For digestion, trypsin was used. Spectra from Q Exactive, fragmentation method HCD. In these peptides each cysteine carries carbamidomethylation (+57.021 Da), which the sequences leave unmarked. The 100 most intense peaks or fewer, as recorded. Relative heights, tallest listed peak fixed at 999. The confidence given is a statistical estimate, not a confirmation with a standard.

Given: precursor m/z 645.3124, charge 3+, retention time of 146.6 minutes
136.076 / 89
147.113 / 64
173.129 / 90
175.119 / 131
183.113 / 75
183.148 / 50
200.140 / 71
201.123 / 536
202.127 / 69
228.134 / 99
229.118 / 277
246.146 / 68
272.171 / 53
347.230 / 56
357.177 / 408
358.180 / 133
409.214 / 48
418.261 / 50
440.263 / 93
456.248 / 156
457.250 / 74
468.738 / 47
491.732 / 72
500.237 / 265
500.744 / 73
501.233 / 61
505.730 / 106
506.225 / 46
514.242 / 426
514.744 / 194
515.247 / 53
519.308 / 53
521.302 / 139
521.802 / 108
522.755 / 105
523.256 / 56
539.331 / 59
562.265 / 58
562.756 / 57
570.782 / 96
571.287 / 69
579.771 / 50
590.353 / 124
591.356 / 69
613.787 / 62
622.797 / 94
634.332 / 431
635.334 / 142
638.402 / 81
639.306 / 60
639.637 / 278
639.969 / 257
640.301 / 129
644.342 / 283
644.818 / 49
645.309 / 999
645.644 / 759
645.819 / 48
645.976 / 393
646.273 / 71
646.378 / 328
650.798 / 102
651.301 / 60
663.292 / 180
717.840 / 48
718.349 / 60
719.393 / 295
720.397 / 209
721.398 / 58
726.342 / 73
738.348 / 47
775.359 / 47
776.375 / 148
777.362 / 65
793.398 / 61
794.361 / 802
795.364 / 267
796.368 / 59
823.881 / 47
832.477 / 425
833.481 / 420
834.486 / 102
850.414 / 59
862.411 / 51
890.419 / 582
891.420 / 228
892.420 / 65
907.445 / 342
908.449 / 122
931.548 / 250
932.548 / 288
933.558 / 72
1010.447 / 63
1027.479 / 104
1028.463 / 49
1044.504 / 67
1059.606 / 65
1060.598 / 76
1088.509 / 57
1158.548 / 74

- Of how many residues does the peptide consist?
  15 amino acid residues.

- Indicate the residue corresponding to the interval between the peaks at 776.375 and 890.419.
  The match is asparagine (N): gap 114.044, residue mass 114.043.

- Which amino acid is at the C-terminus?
  Arginine, i.e. R.

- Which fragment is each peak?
  175.119 (y1), 409.214 (y3), 634.332 (y5), 794.361 (y6), 907.445 (y7), 1044.504 (y8), 522.755 (y8++), 1158.548 (y9), 579.771 (y9++), 717.840 (y11++), 775.359 (y12++), 823.881 (y13++), 663.292 (b5), 776.375 (b6), 890.419 (b7), 1027.479 (b8), 514.242 (b8++), 570.782 (b9++), 650.798 (b10++), 1010.447 (b8-NH3), 505.730 (b8-NH3++), 562.265 (b9-NH3++), 639.306 (p-H2O+++), 639.637 (p-NH3+++), 645.309 (p+++), 200.140 (IN-CO internal), 228.134 (IN internal), 506.225 (DYIN internal), 136.076 (Y immonium), 514.744 (b8++ isotope), 515.247 (b8++ 2nd isotope), 523.256 (y8++ isotope), 571.287 (b9++ isotope), 635.334 (y5 isotope), 639.969 (p-NH3+++ isotope), 640.301 (p-NH3+++ 2nd isotope), 645.644 (p+++ isotope), 645.976 (p+++ 2nd isotope), 651.301 (b10++ isotope), 795.364 (y6 isotope), 796.368 (y6 2nd isotope), 891.420 (b7 isotope), 892.420 (b7 2nd isotope), 908.449 (y7 isotope)

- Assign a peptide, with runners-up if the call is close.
  * RMPDYINHICPQFSR 0.99
Probable second peptide in the scan: DLQVIEATATVK [z=2] - 147.113 (y1), 229.118 (b2), 347.230 (y3), 357.177 (b3), 456.248 (b4), 590.353 (y6), 719.393 (y7), 832.477 (y8), 931.548 (y9), 1059.606 (y10)